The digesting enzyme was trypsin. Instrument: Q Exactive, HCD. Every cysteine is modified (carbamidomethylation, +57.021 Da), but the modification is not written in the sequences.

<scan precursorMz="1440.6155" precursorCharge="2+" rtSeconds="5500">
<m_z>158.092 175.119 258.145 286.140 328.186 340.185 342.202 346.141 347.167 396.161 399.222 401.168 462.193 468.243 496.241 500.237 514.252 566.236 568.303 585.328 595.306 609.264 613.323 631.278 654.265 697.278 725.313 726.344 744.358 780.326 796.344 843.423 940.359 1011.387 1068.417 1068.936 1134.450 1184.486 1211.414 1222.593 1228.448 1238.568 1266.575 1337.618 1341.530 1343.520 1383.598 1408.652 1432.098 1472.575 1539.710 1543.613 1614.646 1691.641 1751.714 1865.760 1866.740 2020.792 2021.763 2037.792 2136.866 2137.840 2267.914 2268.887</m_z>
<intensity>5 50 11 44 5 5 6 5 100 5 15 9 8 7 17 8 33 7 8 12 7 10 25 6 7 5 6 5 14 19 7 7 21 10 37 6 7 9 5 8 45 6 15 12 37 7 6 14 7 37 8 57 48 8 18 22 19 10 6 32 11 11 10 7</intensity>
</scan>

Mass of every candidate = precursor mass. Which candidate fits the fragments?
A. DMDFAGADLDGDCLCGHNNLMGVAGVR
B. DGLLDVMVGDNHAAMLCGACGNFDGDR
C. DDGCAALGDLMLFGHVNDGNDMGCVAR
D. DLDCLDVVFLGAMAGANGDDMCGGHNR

B - DGLLDVMVGDNHAAMLCGACGNFDGDR. A count of matched b and y ions gives 1 for A, 30 for B, 1 for C and 1 for D.

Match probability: 99%
Fragment ions:
158.092  y1-NH3+
175.119  y1+
258.145  a3+
286.140  b3+
328.186  LDV internal
342.202  LLD internal
346.141  DVM internal
347.167  y3+
399.222  b4+
462.193  y4+
496.241  b5-H2O+
514.252  b5+
585.328  a6+
595.306  b6-H2O+
609.264  y5+
613.323  b6+
726.344  b7-H2O+
744.358  b7+
780.326  y7+
843.423  b8+
940.359  y8+
1011.387  y9+
1068.417  y10+
1068.936  y20++
1134.450  y21++
1211.414  y11-NH3+
1228.448  y11+
1266.575  b12+
1337.618  b13+
1341.530  y12+
1408.652  b14+
1432.098  precursor-NH3++
1472.575  y13+
1539.710  b15+
1543.613  y14+
1614.646  y15+
1751.714  y16+
1865.760  y17+
2020.792  y19-NH3+
2037.792  y19+
2136.866  y20+
2267.914  y21+